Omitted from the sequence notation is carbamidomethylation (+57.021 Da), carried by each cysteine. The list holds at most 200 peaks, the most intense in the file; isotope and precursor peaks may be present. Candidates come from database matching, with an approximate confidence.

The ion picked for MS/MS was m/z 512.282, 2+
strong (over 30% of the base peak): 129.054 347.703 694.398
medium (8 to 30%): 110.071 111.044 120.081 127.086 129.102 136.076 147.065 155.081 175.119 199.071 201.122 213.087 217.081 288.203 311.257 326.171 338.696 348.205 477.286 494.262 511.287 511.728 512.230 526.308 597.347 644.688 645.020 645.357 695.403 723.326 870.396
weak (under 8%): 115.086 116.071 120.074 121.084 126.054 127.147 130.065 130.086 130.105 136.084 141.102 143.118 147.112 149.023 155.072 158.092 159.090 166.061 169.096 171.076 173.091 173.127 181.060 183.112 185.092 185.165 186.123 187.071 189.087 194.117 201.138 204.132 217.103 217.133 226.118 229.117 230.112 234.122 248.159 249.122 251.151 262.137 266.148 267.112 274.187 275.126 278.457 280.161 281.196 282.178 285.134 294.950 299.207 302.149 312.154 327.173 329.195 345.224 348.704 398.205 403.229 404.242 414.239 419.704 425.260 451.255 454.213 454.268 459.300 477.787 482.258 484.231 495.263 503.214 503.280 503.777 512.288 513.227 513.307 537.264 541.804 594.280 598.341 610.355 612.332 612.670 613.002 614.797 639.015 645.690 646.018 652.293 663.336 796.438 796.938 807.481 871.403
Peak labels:
mz,ion
175.119,y1 +R
288.203,y2 +I
425.260,y3 +H
526.308,y4 +T
597.347,y5 +A
694.398,y6 +P
347.703,y6(2+)
807.481,y7 +L
404.242,y7(2+)
217.081,b2 +ES
158.092,y1-17
338.696,y6-18(2+)
199.071,b2-18
312.154,b3-18
189.087,a2
503.280,p-18(2+)
282.178,int(LPA)
110.071,Imm-H
348.205,y6(2+) iso1
348.704,y6(2+) iso2
503.777,p-18(2+) iso1
695.403,y6 iso1
Putative IDs:
1. ESLPATHIR - almost certain, 99%
PTMs: none
Formula: C44H74N14O14
Calculated mass: 1022.5509 Da
Backbone bonds with an ion: 7 of 8
Stretches of unproven order: E1-S2

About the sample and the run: The sample analysed here came from Homo sapiens. The fragments were produced by HCD.